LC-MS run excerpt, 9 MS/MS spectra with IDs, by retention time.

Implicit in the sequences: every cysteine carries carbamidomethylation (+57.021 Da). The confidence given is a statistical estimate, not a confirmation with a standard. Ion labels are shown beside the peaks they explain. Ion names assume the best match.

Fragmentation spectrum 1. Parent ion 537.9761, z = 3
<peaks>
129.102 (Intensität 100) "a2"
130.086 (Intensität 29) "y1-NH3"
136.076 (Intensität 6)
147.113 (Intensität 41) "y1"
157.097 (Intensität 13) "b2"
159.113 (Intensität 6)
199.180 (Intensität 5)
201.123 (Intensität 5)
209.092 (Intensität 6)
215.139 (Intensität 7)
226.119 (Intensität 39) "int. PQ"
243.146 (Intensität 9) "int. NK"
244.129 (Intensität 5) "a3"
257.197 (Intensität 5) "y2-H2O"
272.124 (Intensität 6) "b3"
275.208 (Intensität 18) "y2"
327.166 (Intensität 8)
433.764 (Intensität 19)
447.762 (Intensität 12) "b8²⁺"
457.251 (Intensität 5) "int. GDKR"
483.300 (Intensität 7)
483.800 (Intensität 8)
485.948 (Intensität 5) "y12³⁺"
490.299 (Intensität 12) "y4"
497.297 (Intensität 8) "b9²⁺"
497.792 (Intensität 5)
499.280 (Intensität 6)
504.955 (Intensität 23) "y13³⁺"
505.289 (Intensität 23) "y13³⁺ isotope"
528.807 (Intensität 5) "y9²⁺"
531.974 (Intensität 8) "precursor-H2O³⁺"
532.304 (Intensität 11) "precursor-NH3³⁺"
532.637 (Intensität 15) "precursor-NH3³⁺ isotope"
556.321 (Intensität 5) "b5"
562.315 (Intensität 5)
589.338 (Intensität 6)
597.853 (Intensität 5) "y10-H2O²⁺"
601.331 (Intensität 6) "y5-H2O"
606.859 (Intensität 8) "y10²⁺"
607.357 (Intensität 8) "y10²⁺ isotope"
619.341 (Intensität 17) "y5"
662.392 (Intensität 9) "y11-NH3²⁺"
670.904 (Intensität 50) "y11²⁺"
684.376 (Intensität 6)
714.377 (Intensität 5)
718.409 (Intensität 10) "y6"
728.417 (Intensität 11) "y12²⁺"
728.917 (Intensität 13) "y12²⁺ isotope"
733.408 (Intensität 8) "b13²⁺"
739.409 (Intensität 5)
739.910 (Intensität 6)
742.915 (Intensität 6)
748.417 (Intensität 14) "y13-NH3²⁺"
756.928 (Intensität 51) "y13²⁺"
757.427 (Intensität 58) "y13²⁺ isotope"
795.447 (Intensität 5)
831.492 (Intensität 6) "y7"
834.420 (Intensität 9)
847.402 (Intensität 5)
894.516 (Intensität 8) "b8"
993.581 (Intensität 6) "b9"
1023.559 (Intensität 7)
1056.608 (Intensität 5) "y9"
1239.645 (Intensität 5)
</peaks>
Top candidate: VGDKRPQLVETNKK
Confidence: very strong, 99%
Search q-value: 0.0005; Protein: Ketoisovalerate oxidoreductase subunit VorA (VOR) (2-oxoisovalerate oxidoreductase alpha chain) (2-oxoisovalerateferredoxin reductase subunit alpha) (COPRO5265_0787, B5Y8N7)

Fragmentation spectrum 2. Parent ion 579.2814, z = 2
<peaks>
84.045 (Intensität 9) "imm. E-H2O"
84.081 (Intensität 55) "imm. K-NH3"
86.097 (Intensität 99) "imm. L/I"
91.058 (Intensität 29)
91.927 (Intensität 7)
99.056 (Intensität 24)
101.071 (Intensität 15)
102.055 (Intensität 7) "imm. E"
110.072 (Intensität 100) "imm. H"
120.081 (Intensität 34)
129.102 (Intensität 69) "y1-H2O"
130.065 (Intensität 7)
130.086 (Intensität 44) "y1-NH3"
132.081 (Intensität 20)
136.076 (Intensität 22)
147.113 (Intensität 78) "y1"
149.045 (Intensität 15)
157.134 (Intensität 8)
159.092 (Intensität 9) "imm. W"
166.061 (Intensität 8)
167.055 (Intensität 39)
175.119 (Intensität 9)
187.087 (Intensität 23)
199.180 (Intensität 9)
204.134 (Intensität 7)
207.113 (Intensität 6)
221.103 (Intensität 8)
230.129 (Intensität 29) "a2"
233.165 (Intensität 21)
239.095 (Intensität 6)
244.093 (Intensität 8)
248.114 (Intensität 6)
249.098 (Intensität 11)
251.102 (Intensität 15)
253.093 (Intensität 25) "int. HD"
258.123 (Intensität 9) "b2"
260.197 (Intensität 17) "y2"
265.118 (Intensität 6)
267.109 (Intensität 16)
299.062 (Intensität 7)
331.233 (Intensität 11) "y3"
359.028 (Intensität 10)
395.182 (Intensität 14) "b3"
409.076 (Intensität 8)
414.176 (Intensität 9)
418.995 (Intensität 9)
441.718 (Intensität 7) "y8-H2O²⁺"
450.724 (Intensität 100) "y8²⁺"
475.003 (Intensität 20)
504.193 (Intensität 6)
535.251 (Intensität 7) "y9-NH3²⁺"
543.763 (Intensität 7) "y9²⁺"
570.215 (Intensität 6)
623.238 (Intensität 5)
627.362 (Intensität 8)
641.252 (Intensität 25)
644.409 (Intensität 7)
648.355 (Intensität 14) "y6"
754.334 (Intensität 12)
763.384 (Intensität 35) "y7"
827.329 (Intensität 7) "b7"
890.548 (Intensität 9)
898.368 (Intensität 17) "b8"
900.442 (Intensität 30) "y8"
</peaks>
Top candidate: AWHDTSEAIK
Confidence: very strong, 99%
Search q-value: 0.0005; Protein: Alkyl hydroperoxide reductase C (Cthe_1965, A3DGV4)

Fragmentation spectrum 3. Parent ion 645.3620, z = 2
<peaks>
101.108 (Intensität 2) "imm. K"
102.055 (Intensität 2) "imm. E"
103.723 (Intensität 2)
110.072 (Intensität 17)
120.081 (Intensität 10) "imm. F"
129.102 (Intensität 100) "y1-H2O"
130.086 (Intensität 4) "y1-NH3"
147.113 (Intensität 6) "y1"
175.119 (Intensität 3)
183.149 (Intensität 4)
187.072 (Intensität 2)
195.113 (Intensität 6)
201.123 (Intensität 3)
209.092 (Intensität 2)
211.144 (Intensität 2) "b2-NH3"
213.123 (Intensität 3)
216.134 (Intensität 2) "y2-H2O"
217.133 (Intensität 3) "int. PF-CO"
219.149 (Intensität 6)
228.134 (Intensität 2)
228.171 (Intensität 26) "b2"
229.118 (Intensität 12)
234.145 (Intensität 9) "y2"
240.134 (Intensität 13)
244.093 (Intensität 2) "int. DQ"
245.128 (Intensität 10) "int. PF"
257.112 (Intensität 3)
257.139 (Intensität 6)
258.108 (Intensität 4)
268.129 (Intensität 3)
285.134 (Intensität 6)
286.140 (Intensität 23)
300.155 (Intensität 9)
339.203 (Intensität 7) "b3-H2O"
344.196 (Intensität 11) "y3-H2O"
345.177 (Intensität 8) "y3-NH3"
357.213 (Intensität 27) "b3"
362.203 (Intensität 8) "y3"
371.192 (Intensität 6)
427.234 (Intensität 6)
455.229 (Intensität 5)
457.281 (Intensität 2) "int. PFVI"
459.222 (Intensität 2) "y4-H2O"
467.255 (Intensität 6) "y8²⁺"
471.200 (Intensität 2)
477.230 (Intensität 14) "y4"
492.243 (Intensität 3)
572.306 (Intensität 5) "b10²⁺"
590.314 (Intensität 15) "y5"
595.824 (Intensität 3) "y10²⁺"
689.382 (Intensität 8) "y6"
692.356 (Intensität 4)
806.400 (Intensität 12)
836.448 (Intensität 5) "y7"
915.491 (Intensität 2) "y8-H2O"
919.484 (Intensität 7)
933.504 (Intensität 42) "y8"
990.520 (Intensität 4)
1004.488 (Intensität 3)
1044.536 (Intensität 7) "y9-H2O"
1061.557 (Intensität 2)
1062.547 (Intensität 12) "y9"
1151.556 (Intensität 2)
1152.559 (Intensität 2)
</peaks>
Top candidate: VKEPFVIDQSK
Confidence: very strong, 99%
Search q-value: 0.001; Protein: NADH dehydrogenase (Quinone) (Cthe_0429, A3DCI8)
Another precursor seems to contribute: IDAAINTVSTER, charge 2, m/z 645.34; its peaks: 175.12 is y1, 229.12 is b2, 300.16 is b3, 371.19 is b4, 492.24 is y4, 692.36 is y6, 806.40 is y7, 919.48 is y8, 990.52 is y9, 1061.56 is y10

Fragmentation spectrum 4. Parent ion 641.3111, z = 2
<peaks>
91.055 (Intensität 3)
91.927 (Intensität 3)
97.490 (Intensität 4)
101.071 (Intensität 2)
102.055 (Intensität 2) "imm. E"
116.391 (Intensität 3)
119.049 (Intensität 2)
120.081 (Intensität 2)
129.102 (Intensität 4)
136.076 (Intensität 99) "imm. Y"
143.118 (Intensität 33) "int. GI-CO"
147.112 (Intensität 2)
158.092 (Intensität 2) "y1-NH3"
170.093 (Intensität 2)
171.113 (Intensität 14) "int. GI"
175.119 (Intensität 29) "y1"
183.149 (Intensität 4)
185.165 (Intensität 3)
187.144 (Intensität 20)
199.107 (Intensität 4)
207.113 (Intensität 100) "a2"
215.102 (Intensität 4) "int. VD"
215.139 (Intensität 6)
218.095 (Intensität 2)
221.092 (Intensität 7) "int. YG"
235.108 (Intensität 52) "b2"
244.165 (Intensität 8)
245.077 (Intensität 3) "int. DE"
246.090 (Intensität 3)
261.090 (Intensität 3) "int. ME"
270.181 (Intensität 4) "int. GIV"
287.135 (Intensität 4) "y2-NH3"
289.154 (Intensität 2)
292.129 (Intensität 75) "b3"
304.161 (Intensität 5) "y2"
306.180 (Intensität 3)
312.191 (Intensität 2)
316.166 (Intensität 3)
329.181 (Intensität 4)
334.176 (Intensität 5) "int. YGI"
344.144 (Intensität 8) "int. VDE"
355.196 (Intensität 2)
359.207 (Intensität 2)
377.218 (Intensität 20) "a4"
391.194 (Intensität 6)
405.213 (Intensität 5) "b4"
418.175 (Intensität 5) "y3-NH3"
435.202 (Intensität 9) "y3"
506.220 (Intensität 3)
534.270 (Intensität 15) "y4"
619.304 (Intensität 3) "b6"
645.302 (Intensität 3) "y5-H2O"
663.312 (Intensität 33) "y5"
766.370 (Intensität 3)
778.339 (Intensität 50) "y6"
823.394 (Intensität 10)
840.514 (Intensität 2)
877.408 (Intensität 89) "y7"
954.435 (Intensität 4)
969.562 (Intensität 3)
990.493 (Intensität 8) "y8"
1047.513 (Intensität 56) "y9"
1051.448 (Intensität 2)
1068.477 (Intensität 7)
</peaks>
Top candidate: AYGIVDEVMER
Confidence: very strong, 99%
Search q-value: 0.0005; Protein: ATP-dependent Clp protease proteolytic subunit (clpP, A3DJ10)

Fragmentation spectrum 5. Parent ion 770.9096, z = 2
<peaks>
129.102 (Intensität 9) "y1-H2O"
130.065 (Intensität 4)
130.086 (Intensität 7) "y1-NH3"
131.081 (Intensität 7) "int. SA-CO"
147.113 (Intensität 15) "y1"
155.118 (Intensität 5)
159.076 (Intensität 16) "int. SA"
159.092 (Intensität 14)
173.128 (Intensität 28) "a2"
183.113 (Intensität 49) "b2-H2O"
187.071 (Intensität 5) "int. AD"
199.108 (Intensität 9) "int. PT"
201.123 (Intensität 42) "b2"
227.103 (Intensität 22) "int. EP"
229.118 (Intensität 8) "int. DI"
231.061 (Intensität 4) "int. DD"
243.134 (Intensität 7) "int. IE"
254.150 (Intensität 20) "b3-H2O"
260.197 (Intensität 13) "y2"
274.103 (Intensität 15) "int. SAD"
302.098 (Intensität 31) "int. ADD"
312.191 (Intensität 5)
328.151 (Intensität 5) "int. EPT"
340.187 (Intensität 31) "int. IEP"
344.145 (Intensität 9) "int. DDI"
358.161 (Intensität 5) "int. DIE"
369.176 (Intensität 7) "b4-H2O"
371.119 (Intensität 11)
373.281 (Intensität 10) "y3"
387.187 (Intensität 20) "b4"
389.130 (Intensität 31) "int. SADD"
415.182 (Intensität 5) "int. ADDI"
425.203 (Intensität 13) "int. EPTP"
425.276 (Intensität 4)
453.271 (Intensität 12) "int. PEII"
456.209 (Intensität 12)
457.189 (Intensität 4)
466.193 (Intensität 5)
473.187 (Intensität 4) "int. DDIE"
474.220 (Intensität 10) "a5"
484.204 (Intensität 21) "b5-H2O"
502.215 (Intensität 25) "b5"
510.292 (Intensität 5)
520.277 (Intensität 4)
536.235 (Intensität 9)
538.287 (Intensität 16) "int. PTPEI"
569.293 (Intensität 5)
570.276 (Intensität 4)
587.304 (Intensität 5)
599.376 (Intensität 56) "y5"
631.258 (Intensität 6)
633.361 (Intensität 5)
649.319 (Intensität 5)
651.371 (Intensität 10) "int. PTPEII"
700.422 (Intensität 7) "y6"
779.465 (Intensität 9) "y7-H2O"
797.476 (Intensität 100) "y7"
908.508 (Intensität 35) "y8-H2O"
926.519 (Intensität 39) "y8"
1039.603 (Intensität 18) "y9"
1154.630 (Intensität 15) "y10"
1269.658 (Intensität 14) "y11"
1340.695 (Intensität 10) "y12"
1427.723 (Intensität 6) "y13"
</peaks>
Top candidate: LSADDIEPTPEIIK
Confidence: very strong, 99%
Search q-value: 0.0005; Protein: CheW protein (Cthe_0878, A3DDT3)

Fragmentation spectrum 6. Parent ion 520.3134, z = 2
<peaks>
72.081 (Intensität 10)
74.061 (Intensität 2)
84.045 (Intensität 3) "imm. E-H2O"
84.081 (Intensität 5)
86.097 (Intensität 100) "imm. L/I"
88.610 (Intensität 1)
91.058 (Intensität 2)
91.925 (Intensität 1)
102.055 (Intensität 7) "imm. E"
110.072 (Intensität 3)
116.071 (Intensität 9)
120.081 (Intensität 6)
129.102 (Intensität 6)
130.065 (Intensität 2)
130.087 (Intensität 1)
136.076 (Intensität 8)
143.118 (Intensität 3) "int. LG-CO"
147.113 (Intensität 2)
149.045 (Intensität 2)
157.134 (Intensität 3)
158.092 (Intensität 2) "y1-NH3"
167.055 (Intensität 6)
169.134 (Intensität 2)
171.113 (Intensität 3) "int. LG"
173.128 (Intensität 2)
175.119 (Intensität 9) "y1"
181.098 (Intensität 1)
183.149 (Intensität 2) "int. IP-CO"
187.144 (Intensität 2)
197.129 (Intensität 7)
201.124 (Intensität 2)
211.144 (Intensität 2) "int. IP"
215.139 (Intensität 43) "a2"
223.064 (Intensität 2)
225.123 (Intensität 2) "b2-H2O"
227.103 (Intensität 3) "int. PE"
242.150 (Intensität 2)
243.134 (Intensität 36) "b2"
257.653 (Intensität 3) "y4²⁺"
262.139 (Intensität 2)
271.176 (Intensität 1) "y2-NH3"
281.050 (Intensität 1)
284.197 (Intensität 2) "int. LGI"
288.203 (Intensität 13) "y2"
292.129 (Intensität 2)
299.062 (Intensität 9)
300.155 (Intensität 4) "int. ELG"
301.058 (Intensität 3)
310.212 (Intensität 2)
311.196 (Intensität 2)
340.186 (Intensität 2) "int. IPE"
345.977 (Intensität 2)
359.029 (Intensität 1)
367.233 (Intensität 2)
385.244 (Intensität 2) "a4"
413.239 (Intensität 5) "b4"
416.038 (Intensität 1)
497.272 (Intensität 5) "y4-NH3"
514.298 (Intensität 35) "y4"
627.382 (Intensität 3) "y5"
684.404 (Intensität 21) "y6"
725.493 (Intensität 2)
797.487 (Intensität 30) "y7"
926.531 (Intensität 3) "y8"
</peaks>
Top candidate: LELGIPELR
Confidence: very strong, 99%
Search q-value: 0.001

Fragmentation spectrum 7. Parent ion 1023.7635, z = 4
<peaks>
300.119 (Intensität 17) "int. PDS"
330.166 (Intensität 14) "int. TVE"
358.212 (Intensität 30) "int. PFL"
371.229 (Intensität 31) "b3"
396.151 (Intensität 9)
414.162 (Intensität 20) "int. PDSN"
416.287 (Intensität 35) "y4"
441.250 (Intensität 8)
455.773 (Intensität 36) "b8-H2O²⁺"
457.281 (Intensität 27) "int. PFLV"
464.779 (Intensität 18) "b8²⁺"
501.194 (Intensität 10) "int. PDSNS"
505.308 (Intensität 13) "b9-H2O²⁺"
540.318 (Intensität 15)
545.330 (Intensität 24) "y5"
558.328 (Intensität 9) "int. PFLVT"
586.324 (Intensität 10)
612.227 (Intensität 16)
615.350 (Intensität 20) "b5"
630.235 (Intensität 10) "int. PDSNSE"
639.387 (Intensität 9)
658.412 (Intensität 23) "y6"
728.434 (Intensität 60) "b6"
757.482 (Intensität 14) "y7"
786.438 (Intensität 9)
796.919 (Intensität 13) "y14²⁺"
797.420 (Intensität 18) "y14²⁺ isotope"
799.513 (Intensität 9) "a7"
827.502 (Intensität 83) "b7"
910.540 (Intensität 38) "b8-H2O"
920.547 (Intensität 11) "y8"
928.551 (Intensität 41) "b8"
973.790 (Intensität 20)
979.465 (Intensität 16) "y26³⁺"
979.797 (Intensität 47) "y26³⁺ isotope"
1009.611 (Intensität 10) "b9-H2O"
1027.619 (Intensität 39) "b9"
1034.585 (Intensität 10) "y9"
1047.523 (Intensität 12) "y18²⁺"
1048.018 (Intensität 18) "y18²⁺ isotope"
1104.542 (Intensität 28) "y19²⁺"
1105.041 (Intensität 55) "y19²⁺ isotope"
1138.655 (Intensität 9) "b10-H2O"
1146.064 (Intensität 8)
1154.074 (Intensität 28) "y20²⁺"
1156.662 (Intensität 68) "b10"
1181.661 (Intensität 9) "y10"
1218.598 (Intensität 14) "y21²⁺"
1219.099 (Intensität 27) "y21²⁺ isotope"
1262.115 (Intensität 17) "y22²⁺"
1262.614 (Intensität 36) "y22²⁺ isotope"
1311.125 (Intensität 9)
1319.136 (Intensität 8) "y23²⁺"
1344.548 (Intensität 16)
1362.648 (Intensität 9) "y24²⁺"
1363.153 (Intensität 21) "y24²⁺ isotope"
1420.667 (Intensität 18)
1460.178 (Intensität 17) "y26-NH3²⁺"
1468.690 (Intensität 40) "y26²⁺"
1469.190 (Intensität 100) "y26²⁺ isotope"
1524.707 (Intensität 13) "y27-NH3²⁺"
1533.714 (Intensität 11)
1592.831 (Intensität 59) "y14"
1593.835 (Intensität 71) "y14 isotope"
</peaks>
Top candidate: KIEPFLVTVEPDSNSEVNYNSHPGQEFNYVIEGVLK
Confidence: very strong, 99%
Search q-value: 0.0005; Protein: Cupin 2 conserved barrel domain protein (Cthe_0552, A3DCV9)

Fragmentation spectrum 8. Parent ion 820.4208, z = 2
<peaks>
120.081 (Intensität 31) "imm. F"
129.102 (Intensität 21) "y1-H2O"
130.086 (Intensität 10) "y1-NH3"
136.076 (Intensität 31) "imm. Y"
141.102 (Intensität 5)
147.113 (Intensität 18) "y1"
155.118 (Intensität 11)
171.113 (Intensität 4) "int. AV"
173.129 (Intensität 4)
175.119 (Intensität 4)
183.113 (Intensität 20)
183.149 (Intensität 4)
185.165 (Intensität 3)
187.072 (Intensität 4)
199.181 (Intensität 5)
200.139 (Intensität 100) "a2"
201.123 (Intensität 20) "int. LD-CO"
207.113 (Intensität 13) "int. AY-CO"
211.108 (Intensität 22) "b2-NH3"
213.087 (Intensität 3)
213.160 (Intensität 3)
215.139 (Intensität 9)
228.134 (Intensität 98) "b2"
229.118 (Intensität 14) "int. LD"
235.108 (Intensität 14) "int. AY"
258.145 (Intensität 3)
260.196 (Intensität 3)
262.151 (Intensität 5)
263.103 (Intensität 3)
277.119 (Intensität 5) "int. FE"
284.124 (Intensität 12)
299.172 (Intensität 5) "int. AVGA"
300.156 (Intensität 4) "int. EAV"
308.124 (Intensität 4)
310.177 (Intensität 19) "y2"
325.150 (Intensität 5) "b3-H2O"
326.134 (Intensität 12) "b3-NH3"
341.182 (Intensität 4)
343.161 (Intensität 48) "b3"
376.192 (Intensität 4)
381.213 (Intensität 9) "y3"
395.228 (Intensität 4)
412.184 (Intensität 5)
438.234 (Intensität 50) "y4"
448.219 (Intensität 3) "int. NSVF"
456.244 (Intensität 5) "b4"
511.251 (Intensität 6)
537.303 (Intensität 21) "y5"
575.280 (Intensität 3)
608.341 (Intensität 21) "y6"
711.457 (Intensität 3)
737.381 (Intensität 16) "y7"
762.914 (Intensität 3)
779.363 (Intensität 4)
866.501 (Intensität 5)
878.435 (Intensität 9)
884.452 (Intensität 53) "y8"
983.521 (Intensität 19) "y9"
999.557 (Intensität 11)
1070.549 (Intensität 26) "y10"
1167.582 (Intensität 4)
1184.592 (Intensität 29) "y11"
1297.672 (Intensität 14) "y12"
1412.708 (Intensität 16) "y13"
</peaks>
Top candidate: NLDLNSVFEAVGAYK
Confidence: very strong, 99%
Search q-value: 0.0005; Protein: Dihydroxy-acid dehydratase (ilvD, A3DIY3)

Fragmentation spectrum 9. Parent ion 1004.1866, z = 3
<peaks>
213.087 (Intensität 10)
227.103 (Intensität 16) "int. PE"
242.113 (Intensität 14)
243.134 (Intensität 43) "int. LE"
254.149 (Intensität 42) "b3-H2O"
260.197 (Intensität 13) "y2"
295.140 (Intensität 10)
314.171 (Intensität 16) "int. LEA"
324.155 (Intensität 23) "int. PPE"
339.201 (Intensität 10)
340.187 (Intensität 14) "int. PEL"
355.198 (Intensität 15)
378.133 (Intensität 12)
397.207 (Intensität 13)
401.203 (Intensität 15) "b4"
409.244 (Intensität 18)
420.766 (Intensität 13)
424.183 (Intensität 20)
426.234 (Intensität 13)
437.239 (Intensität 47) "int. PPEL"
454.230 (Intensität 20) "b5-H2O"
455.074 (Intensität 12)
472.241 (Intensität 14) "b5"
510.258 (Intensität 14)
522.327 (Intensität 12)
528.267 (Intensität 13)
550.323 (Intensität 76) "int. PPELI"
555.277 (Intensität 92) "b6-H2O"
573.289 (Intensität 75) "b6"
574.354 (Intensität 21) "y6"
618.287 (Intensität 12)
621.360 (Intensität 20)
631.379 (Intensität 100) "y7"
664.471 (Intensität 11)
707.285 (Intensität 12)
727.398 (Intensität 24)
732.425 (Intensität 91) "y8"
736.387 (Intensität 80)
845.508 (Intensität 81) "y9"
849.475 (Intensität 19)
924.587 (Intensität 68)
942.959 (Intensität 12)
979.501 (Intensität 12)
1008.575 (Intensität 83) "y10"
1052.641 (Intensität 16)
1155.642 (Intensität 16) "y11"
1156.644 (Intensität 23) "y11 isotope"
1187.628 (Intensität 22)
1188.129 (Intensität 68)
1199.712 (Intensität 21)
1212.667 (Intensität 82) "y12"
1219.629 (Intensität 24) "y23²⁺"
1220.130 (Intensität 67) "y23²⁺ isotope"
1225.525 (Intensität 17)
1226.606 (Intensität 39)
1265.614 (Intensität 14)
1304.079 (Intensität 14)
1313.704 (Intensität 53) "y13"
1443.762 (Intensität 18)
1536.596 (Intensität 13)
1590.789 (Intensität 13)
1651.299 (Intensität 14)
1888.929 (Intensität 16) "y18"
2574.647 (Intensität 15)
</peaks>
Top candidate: GTLEATPPELISDIMETGFYLTGGGSLLK
Confidence: strong, 90%
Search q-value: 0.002; Protein: Cell shape-determining protein MreB (mreB, B5Y7Z0)

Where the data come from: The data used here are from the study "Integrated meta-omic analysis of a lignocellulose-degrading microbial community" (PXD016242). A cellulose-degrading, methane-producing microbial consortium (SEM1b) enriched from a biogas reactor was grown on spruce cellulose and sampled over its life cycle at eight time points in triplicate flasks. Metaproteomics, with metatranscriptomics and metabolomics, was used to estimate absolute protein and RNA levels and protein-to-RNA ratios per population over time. Sample conditions: organism: SEM1b microbial consortium (Ruminiclostridium thermocellum, Coprothermobacter proteolyticus, Methanothermobacter thermautotrophicus and others); material: cells from culture; medium: spruce cellulose medium; time: 13 h. The peptides come from proteins digested with trypsin. Acquisition: HCD on Q Exactive.